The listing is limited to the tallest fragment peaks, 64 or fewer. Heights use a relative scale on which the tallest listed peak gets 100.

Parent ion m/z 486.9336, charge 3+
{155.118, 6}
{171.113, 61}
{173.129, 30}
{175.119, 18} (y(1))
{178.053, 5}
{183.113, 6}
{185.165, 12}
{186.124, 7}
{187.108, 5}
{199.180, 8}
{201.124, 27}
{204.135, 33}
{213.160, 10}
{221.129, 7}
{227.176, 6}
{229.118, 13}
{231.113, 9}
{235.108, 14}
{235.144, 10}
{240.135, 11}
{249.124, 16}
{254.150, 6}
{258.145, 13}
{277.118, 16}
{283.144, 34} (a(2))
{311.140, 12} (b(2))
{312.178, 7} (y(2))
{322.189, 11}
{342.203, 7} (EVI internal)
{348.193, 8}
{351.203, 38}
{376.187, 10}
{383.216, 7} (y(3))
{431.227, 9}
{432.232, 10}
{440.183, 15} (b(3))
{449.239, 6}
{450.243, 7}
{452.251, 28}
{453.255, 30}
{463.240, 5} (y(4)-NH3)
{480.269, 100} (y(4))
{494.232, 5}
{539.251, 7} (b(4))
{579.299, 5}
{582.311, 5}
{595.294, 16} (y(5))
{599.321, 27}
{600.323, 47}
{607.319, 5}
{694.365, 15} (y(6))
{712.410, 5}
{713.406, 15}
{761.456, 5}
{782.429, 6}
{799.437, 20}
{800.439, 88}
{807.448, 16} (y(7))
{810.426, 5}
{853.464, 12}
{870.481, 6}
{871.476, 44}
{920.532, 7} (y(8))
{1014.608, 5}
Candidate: FYEVILVDPAHR (0.99)
Elemental formula: C69H103N17O18; Monoisotopic mass: 1457.7667 Da; Explained intensity: 25%; Order taken from the database: F1-Y2

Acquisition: The proteins were cleaved with trypsin. These spectra were measured on Q Exactive.